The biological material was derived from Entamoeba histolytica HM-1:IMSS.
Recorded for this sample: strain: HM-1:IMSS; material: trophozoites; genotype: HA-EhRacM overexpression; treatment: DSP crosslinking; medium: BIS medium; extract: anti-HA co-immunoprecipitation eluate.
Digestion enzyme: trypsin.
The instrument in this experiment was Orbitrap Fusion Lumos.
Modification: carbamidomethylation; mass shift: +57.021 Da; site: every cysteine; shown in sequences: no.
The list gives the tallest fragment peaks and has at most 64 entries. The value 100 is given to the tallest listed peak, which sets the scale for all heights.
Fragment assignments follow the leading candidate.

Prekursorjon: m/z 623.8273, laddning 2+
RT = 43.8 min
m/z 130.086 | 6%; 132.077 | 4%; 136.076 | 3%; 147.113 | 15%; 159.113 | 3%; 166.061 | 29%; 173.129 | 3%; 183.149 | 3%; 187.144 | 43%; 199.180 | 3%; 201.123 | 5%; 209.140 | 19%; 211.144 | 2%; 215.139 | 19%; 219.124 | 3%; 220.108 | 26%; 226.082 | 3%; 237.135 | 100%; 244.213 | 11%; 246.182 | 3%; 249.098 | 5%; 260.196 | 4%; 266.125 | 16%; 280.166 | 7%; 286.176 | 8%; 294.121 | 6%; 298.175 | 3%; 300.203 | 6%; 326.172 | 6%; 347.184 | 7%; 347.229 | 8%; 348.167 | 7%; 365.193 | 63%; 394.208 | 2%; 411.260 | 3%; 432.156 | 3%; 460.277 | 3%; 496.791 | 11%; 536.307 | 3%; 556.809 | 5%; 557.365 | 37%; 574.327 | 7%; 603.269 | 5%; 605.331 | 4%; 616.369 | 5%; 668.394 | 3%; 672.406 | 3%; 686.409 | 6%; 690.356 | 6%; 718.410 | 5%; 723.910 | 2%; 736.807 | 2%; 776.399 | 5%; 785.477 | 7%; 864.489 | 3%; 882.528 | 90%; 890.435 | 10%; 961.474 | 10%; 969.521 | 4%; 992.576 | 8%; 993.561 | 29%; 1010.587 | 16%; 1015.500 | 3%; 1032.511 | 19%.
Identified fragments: 147.113 -> y1 +K; 246.182 -> y2 +V; 460.277 -> y4 +DV; 616.369 -> y6 +GV; 776.399 -> y7 +C; 890.435 -> y8 +N; 961.474 -> y9 +A; 1032.511 -> y10 +A; 215.139 -> b2 +TL; 286.176 -> b3 +A; 130.086 -> y1-17; 187.144 -> a2
Candidate sequences: {"TLAANCGVDVVK": "very strong, 99%"}
Chemical formula: C52H91N15O18S
Calculated mass: 1245.6387 Da
Bond coverage: 8 of 11
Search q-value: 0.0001
Protein match: T-complex protein 1 subunit gamma (EHI_158250, C4M2E4)
Residues: 451-462
Order taken from the database: T1-L2, G7-V8, D9-V10
Another precursor seems to contribute: VHQPVEPLSIK (2+, m/z 623.86): 237.135 -> b2; 260.196 -> y2; 347.229 -> y3; 365.193 -> b3; 557.365 -> y5; 686.409 -> y6; 690.356 -> b6; 785.477 -> y7; 882.528 -> y8; 1010.587 -> y9